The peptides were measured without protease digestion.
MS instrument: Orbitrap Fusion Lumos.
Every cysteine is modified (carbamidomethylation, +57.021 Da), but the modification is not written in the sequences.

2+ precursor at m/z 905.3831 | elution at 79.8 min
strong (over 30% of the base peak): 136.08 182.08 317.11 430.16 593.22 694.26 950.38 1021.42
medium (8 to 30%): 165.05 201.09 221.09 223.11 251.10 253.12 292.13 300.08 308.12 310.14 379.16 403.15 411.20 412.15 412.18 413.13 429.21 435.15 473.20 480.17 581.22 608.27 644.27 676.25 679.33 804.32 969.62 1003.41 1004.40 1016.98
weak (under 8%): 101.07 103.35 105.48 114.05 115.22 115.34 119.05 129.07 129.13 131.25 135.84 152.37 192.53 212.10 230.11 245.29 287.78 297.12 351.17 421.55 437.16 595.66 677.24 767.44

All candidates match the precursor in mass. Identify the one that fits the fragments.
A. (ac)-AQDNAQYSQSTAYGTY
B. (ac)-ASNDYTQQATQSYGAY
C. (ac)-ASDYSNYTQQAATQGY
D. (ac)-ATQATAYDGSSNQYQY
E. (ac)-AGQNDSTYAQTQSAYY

Answer: B
b and y ions that find a matching peak: 2 for A, 11 for B, 3 for C, 4 for D and 3 for E.

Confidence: almost certain
Fragment ions:
- 101.07: imm Q
- 114.05: b1
- 129.07: internal-GA
- 136.08: imm Y
- 182.08: y1
- 201.09: b2
- 212.10: internal-TQ-H2O
- 221.09: internal-YG
- 223.11: internal-SY-CO
- 230.11: internal-TQ
- 251.10: internal-SY
- 253.12: y2
- 292.13: y3-H2O
- 297.12: b3-H2O
- 308.12: internal-SYG
- 310.14: y3
- 317.11: internal-SND
- 379.16: internal-QSY
- 412.15: b4-H2O
- 413.13: b4-NH3
- 429.21: internal-TQQA
- 430.16: b4
- 473.20: y4
- 480.17: internal-SNDY
- 593.22: b5
- 676.25: b6-H2O
- 677.24: b6-NH3
- 694.26: b6
- 804.32: b7-H2O
- 950.38: b8
- 1003.41: b9-H2O
- 1021.42: b9